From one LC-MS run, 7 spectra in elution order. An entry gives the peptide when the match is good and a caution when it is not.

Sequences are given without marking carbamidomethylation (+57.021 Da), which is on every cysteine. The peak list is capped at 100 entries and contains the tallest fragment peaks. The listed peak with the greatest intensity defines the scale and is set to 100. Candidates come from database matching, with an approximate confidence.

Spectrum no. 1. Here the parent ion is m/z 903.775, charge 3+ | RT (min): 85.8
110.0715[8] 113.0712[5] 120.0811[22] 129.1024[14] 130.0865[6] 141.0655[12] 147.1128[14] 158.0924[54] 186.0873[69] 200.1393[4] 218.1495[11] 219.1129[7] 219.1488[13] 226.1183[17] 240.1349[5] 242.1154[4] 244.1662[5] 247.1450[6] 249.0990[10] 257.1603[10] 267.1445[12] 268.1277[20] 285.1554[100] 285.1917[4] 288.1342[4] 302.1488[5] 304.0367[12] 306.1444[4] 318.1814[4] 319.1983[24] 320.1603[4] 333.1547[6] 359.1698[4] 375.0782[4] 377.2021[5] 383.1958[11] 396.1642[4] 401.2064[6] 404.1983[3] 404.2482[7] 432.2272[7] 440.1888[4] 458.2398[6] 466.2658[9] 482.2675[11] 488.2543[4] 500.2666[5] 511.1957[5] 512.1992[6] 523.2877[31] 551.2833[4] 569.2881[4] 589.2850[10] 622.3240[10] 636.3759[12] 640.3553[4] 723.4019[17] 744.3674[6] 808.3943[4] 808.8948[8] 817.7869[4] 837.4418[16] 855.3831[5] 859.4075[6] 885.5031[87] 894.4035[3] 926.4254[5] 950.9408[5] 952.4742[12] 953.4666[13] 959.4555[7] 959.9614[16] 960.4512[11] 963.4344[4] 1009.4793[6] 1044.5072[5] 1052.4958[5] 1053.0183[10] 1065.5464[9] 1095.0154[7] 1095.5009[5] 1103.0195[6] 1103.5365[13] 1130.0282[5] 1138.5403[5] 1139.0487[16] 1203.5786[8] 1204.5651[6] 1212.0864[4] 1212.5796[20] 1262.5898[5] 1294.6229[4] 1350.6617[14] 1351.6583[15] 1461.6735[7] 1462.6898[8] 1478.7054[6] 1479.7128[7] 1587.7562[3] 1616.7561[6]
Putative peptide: NAVFATSVSNTHQGN[Deamidated]NIDNSLGFTAK at M+1
Reliability: 0.45
Lower-ranked matches: NAVFATSVSNTHQGNN[Deamidated]IDNSLGFTAK at M+1, probability 0.35
Assignments (top candidate): 110.0715 Imm-H; 120.0811 Imm-F; 129.1024 y1-H2O; 130.0865 y1-NH3; 147.1128 y1; 158.0924 a2; 186.0873 b2; 200.1393 y2-H2O; 218.1495 y2; 219.1129 int(FA); 219.1488 int(VF-CO); 247.1450 int(VF); 257.1603 a3; 267.1445 b3-H2O; 268.1277 b3-NH3; 285.1554 b3; 288.1342 int(GFT-H2O); 302.1488 int(FAT-H2O); 306.1444 int(GFT); 318.1814 int(AVF); 319.1983 y3; 320.1603 int(FAT); 432.2272 b4; 440.1888 int(SNTH); 466.2658 y4; 523.2877 y5; 636.3759 y6; 723.4019 y7; 808.8948 y15(2+); 837.4418 y8; 859.4075 y16(2+); 950.9408 y18-H2O(2+); 952.4742 y9; 959.9614 y18(2+); 1009.4793 y19(2+); 1053.0183 y20(2+); 1065.5464 y10; 1095.0154 y21-NH3(2+); 1103.5365 y21(2+); 1130.0282 y22-H2O(2+); 1139.0487 y22(2+); 1203.5786 y23-H2O(2+); 1212.5796 y23(2+); 1294.6229 y12; 1351.6583 y13; 1461.6735 y14-H2O; 1462.6898 y14-NH3; 1479.7128 y14; 1616.7561 y15

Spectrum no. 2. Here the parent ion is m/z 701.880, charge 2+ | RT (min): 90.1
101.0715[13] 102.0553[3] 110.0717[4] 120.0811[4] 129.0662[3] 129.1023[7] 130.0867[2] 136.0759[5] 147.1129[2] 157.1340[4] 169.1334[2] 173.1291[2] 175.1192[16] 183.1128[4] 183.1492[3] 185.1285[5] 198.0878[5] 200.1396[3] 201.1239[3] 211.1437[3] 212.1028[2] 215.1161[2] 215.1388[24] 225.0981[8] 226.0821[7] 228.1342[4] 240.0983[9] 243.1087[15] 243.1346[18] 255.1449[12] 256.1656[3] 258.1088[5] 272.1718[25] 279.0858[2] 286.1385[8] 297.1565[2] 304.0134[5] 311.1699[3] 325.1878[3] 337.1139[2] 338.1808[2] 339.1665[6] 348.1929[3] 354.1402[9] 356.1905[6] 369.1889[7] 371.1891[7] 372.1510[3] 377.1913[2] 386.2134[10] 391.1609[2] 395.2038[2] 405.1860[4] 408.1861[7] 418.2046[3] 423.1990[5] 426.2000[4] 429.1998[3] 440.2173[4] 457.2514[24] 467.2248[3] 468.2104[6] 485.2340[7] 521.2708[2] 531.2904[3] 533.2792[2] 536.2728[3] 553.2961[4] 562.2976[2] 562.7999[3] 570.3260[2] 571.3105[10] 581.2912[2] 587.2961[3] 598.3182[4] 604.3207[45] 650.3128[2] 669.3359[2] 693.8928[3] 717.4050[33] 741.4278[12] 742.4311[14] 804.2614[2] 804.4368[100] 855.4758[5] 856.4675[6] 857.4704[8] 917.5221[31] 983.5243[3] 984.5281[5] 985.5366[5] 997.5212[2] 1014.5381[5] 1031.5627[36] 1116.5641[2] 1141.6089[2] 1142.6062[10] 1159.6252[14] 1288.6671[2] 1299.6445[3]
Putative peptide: LEQNLSLFANPR at M+1
Reliability: 0.99
Modifications: none
Chemical formula: C62H100N18O19
Monoisotopic mass: 1400.7412 Da
Bond coverage: 11 of 11
Protein: DNA ligase (ligA, A0AAI8MMB1)
Residues: 181-192
Assignments: 101.0715 Imm-Q; 102.0553 Imm-E; 120.0811 Imm-F; 173.1291 int(LS-CO); 175.1192 y1; 183.1128 int(LS-H2O); 200.1396 int(NL-CO); 201.1239 int(LS); 212.1028 int(NP); 215.1161 int(QN-CO); 215.1388 a2; 228.1342 int(NL); 240.0983 int(EQ-H2O); 243.1087 int(QN); 243.1346 b2; 255.1449 y2-NH3; 258.1088 int(EQ); 272.1718 y2; 348.1929 int(SLF); 354.1402 int(EQN-H2O); 356.1905 int(QNL); 369.1889 y3-NH3; 371.1891 b3; 372.1510 int(EQN); 386.2134 y3; 457.2514 y4; 467.2248 b4-H2O; 468.2104 b4-NH3; 485.2340 b4; 570.3260 a5; 571.3105 y10-H2O(2+); 581.2912 b5-NH3; 587.2961 y5-NH3; 598.3182 b5; 604.3207 y5; 717.4050 y6; 804.4368 y7; 917.5221 y8; 1014.5381 y9-NH3; 1031.5627 y9; 1141.6089 y10-H2O; 1142.6062 y10-NH3; 1159.6252 y10; 1288.6671 y11

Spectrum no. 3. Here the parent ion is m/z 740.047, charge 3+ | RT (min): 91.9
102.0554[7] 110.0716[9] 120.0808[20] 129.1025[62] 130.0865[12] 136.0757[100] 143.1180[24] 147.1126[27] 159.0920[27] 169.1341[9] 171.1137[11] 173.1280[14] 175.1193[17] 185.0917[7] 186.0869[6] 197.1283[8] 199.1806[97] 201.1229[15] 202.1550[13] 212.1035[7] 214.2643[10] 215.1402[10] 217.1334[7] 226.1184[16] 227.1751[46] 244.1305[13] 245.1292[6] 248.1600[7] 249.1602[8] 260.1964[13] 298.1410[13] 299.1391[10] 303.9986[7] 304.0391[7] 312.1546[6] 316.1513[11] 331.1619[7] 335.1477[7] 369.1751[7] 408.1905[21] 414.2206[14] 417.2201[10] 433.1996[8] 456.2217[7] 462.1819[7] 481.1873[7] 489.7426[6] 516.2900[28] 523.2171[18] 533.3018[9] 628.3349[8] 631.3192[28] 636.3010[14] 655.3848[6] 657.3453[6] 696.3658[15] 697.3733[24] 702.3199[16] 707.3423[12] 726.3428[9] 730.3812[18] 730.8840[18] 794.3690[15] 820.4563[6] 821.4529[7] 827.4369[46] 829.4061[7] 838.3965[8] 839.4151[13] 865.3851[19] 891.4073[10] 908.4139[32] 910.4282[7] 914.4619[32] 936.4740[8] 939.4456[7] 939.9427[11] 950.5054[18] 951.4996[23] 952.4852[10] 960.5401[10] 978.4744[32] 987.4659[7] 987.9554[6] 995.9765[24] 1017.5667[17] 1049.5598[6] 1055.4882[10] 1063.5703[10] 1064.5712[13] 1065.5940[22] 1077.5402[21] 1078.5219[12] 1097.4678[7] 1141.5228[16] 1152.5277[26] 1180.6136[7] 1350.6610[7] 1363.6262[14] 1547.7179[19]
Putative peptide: IILSDKPSPNPFNSALDCTK at M+1
Reliability: 0.99
Modifications: only the fixed ones
Chemical formula: C97H157N25O32S
Monoisotopic mass: 2216.1147 Da
Bond coverage: 14 of 19
Protein: Dehydratase (HCBAA847_0814, A0AAI8QGK4)
Residues: 277-296
Assignments: 120.0808 Imm-F; 129.1025 y1-H2O; 130.0865 y1-NH3; 147.1126 y1; 199.1806 a2; 227.1751 b2; 248.1600 y2; 298.1410 int(LSD-H2O); 316.1513 int(LSD); 331.1619 int(SDK); 408.1905 y3; 456.2217 int(PNPF); 523.2171 y4; 533.3018 b10(2+); 636.3010 y5; 707.3423 y6; 794.3690 y7; 829.4061 y15-H2O(2+); 908.4139 y8; 939.4456 y17(2+); 939.9427 y17(2+) M+1; 987.4659 y18-NH3(2+); 995.9765 y18(2+); 1055.4882 y9; 1065.5940 b10; 1152.5277 y10; 1363.6262 y12; 1547.7179 y14

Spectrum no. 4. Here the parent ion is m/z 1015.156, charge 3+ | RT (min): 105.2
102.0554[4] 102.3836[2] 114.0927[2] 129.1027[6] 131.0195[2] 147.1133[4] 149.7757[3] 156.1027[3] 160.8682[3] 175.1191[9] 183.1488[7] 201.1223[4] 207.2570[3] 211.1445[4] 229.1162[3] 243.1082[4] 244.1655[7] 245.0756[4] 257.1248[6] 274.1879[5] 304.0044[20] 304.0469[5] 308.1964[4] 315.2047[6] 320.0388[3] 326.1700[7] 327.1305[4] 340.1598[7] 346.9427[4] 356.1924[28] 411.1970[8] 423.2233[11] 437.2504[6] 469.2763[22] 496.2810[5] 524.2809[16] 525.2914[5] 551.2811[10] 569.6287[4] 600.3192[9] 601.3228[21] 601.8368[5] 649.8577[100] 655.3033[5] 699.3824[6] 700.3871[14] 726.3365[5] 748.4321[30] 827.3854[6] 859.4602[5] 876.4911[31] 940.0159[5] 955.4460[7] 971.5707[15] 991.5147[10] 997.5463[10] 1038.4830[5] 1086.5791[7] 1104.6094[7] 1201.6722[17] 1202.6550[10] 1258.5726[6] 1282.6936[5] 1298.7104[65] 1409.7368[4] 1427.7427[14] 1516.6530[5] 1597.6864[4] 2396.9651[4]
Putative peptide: APNQISDTQTSDEEVEPPLDQPTLYVR at M+1
Reliability: 0.99
Modifications: none
Chemical formula: C130H204N34O50
Monoisotopic mass: 3041.4466 Da
Bond coverage: 17 of 26
Assignments: 102.0554 Imm-E; 175.1191 y1; 183.1488 int(PL-CO); 201.1223 int(IS); 211.1445 int(PL); 229.1162 int(EV); 243.1082 int(NQ); 245.0756 int(DE); 274.1879 y2; 308.1964 int(PPL); 326.1700 int(VEP); 340.1598 int(PNQ); 356.1924 int(NQI); 411.1970 b4; 423.2233 int(VEPP); 437.2504 y3; 524.2809 b5; 551.2811 int(PPLDQ); 601.3228 y10(2+); 649.8577 y11(2+); 655.3033 int(PNQISD); 726.3365 b7; 748.4321 y6; 827.3854 b8; 859.4602 y7-NH3; 876.4911 y7; 955.4460 b9; 991.5147 y8; 1038.4830 b10-H2O; 1086.5791 y9-H2O; 1104.6094 y9; 1201.6722 y10; 1258.5726 b12; 1298.7104 y11; 1409.7368 y12-H2O; 1427.7427 y12; 1516.6530 b14; 1597.6864 b15-H2O

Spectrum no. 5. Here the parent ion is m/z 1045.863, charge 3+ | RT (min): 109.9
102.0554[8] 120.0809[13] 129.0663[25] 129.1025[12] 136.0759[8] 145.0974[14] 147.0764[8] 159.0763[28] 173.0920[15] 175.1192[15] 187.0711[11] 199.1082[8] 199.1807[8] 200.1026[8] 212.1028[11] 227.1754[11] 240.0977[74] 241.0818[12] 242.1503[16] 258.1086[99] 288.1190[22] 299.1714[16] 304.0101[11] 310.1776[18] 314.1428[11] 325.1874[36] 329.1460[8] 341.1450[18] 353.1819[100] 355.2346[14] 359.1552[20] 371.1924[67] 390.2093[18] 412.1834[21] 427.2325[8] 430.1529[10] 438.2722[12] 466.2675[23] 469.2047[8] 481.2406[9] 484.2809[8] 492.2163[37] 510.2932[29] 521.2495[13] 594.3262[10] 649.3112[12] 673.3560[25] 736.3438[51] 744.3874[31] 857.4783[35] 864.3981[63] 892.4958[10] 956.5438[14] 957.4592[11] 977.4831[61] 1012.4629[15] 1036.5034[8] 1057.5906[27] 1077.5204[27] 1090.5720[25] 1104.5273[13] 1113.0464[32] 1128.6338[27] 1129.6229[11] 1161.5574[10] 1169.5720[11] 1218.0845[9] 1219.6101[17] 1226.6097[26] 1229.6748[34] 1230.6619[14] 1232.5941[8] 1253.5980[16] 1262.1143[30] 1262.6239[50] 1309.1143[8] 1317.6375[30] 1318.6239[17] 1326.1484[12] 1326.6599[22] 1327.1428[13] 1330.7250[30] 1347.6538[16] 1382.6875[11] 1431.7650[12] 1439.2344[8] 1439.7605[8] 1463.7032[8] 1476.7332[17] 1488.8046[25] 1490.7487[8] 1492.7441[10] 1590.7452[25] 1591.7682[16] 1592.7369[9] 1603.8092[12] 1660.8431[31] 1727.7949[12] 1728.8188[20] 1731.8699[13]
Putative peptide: EQLLQANLALQNAHNEQEILQSQMSQR at M+1
Reliability: 0.99
Modifications: none
Chemical formula: C130H216N42O46S
Monoisotopic mass: 3133.5575 Da
Bond coverage: 21 of 26
Protein: RmuC domain protein (HCBAA847_1154, A0AAI8MMS1)
Residues: 42-68
Assignments: 102.0554 a1; 175.1192 y1; 199.1807 int(LL-CO); 200.1026 int(QA); 227.1754 int(LL); 240.0977 b2-H2O; 241.0818 b2-NH3; 242.1503 int(QL); 258.1086 b2; 299.1714 int(ANL); 353.1819 b3-H2O; 355.2346 int(QLL); 371.1924 b3; 390.2093 y3; 427.2325 int(LQAN); 466.2675 b4-H2O; 484.2809 b4; 521.2495 y4; 594.3262 b5-H2O; 649.3112 y5; 736.3438 y6; 864.3981 y7; 892.4958 b8-H2O; 977.4831 y8; 1012.4629 y17-NH3(2+); 1077.5204 y18(2+); 1090.5720 y9; 1104.5273 y19-NH3(2+); 1113.0464 y19(2+); 1169.5720 y20(2+); 1218.0845 y21-NH3(2+); 1219.6101 y10; 1226.6097 y21(2+); 1253.5980 y22-NH3(2+); 1262.1143 y22(2+); 1262.6239 y22(2+) M+1; 1317.6375 y23-NH3(2+); 1326.1484 y23(2+); 1326.6599 y23(2+) M+1; 1347.6538 y11; 1382.6875 y24(2+); 1439.2344 y25(2+); 1476.7332 y12; 1590.7452 y13; 1727.7949 y14

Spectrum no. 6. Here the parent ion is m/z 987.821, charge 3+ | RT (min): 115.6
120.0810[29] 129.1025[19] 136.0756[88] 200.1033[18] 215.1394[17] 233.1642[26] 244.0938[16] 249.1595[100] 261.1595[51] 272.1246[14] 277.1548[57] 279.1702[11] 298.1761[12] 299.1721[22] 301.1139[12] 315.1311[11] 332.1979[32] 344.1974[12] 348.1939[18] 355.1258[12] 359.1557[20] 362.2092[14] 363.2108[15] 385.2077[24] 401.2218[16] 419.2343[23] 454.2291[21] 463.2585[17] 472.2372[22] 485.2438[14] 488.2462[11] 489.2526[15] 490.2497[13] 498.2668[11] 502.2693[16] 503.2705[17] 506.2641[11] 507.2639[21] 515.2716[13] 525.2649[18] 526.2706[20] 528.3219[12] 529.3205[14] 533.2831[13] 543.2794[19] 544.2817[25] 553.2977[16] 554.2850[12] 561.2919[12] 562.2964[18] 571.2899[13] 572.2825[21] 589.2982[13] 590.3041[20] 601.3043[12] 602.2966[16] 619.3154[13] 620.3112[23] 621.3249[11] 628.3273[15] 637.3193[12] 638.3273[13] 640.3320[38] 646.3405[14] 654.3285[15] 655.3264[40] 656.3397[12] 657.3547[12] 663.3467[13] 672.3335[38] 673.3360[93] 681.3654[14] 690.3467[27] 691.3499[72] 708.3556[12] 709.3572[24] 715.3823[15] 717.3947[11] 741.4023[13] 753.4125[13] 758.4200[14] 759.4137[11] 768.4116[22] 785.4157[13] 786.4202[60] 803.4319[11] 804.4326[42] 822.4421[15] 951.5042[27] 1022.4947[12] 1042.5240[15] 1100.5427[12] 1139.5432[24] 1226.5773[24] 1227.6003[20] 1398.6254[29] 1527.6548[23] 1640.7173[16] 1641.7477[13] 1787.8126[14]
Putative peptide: IYANEGIAQVLFLEGDSPCEISYKDK at M+2
Reliability: 0.85
Modifications: only the fixed ones
Chemical formula: C132H203N31O44S
Monoisotopic mass: 2958.4321 Da
Bond coverage: 10 of 25
Protein: dCTP deaminase (dcd, A0AAI8QHP1)
Residues: 146-171
Assignments: 120.0810 Imm-F; 129.1025 y1-H2O; 136.0756 Imm-Y; 249.1595 a2; 277.1548 b2; 299.1721 int(AQV); 301.1139 int(NEG); 315.1311 int(ANE); 348.1939 b3; 553.2977 y4; 640.3320 y5; 753.4125 y6; 1042.5240 b10-NH3; 1139.5432 y9; 1226.5773 y10; 1398.6254 y12; 1527.6548 y13; 1787.8126 y15

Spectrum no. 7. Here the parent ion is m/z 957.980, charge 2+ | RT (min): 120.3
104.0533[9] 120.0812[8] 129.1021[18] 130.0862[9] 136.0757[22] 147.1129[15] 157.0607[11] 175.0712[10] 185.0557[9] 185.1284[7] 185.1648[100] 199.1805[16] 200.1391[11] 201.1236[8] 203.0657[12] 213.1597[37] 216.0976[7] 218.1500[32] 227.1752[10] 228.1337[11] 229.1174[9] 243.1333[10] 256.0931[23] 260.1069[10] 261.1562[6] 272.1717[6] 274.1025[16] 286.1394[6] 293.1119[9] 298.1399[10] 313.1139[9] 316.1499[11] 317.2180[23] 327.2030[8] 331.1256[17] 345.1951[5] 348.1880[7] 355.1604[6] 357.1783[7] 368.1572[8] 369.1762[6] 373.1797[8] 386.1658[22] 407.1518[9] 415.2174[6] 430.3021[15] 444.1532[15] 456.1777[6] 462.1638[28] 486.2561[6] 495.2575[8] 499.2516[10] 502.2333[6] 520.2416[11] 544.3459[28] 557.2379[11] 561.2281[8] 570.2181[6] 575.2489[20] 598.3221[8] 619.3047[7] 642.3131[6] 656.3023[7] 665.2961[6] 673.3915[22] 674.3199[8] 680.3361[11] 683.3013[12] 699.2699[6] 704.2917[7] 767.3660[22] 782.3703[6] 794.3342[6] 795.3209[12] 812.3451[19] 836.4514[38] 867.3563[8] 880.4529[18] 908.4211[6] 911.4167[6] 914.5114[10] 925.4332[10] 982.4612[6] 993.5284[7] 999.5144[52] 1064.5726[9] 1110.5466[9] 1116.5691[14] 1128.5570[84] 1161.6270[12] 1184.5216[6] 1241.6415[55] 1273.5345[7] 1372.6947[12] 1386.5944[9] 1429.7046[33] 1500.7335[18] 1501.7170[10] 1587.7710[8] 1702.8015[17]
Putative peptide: VLN[Deamidated]SAGMIEYYENLVAK
Reliability: 0.95
Modifications: deamidation on N3
Chemical formula: C86H135N19O28S
Monoisotopic mass: 1913.9445 Da
Bond coverage: 14 of 16
Protein: Enolase (eno, A0AAI8MKV9)
Residues: 263-279
Assignments: 104.0533 Imm-M; 129.1021 y1-H2O; 130.0862 y1-NH3; 136.0757 Imm-Y; 147.1129 y1; 175.0712 int(N[Deamidated]S-CO); 185.0557 int(N[Deamidated]S-H2O); 185.1648 a2; 200.1391 y2-H2O; 201.1236 y2-NH3; 203.0657 int(N[Deamidated]S); 213.1597 b2; 216.0976 int(SAG); 218.1500 y2; 228.1337 int(NL); 229.1174 int(LN[Deamidated]); 243.1333 int(IE); 256.0931 int(N[Deamidated]SA-H2O); 260.1069 int(AGM); 274.1025 int(N[Deamidated]SA); 293.1119 int(EY); 298.1399 int(LN[Deamidated]S-H2O); 316.1499 int(LN[Deamidated]S); 317.2180 y3; 327.2030 int(NLV); 331.1256 int(N[Deamidated]SAG); 357.1783 int(ENL); 415.2174 b4; 430.3021 y4; 456.1777 int(EYY); 486.2561 b5; 520.2416 int(YENL); 544.3459 y5; 570.2181 int(YYEN); 656.3023 b7-H2O; 673.3915 y6; 674.3199 b7; 836.4514 y7; 999.5144 y8; 1110.5466 y9-H2O; 1128.5570 y9; 1241.6415 y10; 1429.7046 y12; 1500.7335 y13; 1587.7710 y14; 1702.8015 y15

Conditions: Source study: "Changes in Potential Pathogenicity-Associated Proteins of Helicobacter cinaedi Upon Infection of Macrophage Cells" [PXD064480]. Organism of origin: Helicobacter cinaedi CCUG 18818 = ATCC BAA-847. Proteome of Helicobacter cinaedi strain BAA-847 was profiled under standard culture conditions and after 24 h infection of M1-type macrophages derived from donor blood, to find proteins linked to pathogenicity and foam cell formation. The sample: strain: ATCC BAA-847. Digested with trypsin. Mass spectrometer: Q Exactive HF.